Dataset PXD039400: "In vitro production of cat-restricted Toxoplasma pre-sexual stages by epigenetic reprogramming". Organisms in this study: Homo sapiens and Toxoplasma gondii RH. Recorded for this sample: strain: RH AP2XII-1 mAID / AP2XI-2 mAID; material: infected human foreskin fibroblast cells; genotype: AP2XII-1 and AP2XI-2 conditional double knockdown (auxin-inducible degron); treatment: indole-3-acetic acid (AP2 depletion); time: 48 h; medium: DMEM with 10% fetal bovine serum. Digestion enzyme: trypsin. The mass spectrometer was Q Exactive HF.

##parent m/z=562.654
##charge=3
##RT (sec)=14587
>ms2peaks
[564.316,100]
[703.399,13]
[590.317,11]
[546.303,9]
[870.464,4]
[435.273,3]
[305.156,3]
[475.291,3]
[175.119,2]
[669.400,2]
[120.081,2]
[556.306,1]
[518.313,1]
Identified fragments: 475.291 is y(5); 590.317 is y(6) +D; 703.399 is y(7) +L; 556.306 is b(5); 669.400 is b(6) +L; 870.464 is b(8) +SN
Match: GIKEQLSNLLDGLSAK (prob. 90%)
Elemental formula: C73H128N20O25; Species: Toxoplasma gondii